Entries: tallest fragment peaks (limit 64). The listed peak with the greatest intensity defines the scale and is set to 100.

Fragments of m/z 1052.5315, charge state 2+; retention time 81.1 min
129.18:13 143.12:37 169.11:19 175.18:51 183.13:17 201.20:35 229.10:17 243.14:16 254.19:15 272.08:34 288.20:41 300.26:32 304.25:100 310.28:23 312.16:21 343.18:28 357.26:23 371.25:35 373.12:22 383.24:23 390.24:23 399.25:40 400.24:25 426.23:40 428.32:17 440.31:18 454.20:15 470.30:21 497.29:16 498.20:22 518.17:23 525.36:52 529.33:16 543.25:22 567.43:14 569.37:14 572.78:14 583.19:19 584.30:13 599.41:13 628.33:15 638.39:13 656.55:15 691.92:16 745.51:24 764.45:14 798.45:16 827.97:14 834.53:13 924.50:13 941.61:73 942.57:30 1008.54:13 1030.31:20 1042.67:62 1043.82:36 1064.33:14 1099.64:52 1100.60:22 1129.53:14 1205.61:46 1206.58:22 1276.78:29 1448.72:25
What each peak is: {"175.18": "y1+ +R", "304.25": "y2+ +E", "518.17": "y4+ +VD", "745.51": "y7+ +GAV", "941.61": "y9+ +PV", "1042.67": "y10+ +T", "1205.61": "y11+ +Y", "1276.78": "y12+ +A", "1448.72": "y14+ +GD", "143.12": "b2+ +AA", "272.08": "b3+ +E", "371.25": "b4+ +V", "543.25": "b6+ +TA", "656.55": "b7+ +L", "599.41": "y5-H2O+", "924.50": "y9-NH3+", "254.19": "b3-H2O+", "454.20": "b5-H2O+", "525.36": "b6-H2O+", "638.39": "b7-H2O+", "343.18": "a4+", "628.33": "a7+", "942.57": "y9+ M+1", "1206.58": "y11+ M+1"}
Top hit: AAEVTALGDAYTPVGAVVDER
Estimated probability: 99%
PTMs: none; Precursor mass error: +0.0 ppm; Explained intensity: 48%; Cleavages seen: 13 of 20; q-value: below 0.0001; Source protein: Phosphogluconate dehydratase (edd, A0QP89); Location: 268-288; Species: Mycolicibacterium smegmatis; Neutral mass: 2103.048 Da; Residues whose order the peaks leave open: T5-A6, G8-D9, P13-V14, G15-V17, V18-D19

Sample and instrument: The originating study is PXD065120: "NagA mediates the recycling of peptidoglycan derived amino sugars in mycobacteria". Origin (species): Mycolicibacterium smegmatis. The digesting enzyme was trypsin. The peptides were measured on Orbitrap Fusion. MS2 resolution: low (0.5 m/z tolerance).